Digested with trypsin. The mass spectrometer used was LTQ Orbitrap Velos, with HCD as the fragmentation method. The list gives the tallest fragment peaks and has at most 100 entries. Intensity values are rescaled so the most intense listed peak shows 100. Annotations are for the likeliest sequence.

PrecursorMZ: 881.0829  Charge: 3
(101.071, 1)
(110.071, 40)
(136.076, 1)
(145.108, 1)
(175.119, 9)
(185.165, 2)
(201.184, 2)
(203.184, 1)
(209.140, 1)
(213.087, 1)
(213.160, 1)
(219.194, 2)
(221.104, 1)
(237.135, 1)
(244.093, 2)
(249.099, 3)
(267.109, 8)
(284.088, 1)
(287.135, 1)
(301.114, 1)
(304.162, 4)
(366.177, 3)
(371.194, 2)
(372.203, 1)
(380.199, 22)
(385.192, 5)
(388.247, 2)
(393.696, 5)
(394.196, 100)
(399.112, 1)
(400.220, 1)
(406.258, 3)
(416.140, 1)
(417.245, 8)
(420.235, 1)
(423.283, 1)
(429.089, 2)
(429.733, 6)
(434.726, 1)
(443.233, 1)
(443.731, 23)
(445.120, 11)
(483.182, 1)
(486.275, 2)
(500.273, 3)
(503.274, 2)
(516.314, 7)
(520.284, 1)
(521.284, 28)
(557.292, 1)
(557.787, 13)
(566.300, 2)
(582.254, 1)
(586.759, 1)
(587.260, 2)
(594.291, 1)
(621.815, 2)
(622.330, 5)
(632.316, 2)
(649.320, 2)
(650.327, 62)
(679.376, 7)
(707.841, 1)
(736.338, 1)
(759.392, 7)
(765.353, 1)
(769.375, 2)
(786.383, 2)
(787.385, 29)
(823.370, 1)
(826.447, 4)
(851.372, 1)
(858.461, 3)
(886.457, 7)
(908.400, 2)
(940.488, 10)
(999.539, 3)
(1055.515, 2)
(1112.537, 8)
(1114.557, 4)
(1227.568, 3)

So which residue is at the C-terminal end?
Arginine, symbol R.

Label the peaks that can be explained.
175.12 -> y1, 304.16 -> y2, 417.25 -> y3, 516.31 -> y4, 679.38 -> y5, 826.45 -> y6, 940.49 -> y7, 1055.52 -> y8, 1112.54 -> y9, 1227.57 -> y10, 406.26 -> b1, 521.28 -> b2, 650.33 -> b3, 787.39 -> b4, 394.20 -> b4^2+, 886.46 -> b5, 443.73 -> b5^2+, 999.54 -> b6, 500.27 -> b6^2+, 1114.56 -> b7, 557.79 -> b7^2+, 621.82 -> b8^2+, 707.84 -> b10^2+, 765.35 -> b11^2+, 851.37 -> b13^2+, 908.40 -> b14^2+, 287.14 -> y2-17, 400.22 -> y3-17, 503.27 -> b2-18, 632.32 -> b3-18, 769.38 -> b4-18, 385.19 -> b4-18^2+, 434.73 -> b5-18^2+, 622.33 -> a3, 759.39 -> a4, 858.46 -> a5, 185.17 -> internal VI-28, 209.14 -> internal HV-28, 213.16 -> internal VI, 237.14 -> internal HV, 244.09 -> internal DQ, 249.10 -> internal EH-18, 267.11 -> internal EH, 301.11 -> internal DQG, 366.18 -> internal EHV, 416.14 -> internal DQGD, 101.07 -> imm Q, 110.07 -> imm H, 136.08 -> imm Y

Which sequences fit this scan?
(itraq8)-TDEHVIDQGDDGDNFYVIER
Estimated confidence: 99%
Not ruled out: -

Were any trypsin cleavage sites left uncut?
Count: 0.